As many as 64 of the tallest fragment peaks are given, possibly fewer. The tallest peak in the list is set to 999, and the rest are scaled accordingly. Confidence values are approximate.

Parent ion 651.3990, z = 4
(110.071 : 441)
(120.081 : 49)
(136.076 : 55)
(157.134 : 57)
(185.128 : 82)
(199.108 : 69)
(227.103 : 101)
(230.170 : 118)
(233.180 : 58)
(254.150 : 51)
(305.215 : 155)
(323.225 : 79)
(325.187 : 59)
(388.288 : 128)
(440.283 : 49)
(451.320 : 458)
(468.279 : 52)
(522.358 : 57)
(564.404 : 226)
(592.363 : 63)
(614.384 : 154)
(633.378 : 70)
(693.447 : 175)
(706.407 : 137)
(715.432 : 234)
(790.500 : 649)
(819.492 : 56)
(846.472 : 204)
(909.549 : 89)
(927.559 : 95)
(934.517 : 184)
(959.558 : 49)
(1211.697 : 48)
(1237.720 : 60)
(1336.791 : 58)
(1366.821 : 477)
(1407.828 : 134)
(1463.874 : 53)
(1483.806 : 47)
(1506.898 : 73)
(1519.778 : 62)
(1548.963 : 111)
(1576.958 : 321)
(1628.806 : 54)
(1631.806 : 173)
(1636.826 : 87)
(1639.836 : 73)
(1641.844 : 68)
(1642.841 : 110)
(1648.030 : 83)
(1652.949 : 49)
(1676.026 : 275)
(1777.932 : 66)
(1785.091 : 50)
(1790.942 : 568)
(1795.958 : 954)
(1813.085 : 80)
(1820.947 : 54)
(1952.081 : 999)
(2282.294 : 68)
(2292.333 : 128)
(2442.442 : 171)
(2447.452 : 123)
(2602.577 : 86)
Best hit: [TMTpro]-SSLNLDK[TMTpro]PLVHPEIK[TMTpro]
Match confidence: almost certain
Formula: C100[13C]21H203N23[15N]6O32
Theoretical neutral mass: 2601.5676 Da
Explained intensity: 42%
Protein match: Disks large-associated protein 2 (Dlgap2, P97837)
Precursor neutral mass: 2601.567 Da
Order taken from the database: S1-L3
Peak assignments:
110.071: immonium H
305.215: intact tag
451.320: y1
564.404: y2
592.363: b3
693.447: y3
706.407: b4
790.500: y4
819.492: b5
909.549: y5-H2O
927.559: y5
934.517: b6
1366.821: b7
1463.874: b8
1548.963: a9
1576.958: b9
1648.030: a10
1676.026: b10
1785.091: a11
1813.085: b11
2602.577: precursor

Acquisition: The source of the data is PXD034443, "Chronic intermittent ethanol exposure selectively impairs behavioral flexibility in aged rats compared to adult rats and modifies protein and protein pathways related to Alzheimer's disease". Species sampled: Rattus norvegicus. Recorded for this sample: material: hippocampus; time: young adult (8 weeks old at start); tmt mix: ethanol gavage and water gavage rats; fraction: 11. Peptides were produced with trypsin as the protease. Acquisition was done on Q Exactive HF.